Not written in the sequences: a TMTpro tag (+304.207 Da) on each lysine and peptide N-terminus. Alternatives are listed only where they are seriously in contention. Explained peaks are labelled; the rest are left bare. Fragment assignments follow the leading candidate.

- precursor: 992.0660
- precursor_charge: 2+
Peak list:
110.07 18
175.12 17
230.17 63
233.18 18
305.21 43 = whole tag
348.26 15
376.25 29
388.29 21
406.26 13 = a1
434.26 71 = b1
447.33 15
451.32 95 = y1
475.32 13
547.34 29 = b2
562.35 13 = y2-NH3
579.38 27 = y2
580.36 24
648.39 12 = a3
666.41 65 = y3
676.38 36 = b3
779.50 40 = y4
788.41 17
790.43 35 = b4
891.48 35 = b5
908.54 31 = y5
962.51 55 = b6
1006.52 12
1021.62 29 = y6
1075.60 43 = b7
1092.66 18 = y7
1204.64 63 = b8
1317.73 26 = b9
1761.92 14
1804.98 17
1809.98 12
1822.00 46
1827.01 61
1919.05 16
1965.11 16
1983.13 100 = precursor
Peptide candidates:
- ELENTALELSQK (confident)
Modifications: only the fixed ones
Theoretical neutral mass: 1982.1181 Da
Intensity explained: 66%
Bond coverage: 11 of 11
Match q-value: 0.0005
Organism: Homo sapiens
Precursor neutral mass: 1982.117 Da
Order taken from the database: none

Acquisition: Taxon: Homo sapiens. The proteins had been digested by trypsin. Tandem mass spectra were obtained on Q Exactive HF-X. Multiply charged fragments may be listed at their singly charged m/z, since the data were charge-deconvoluted.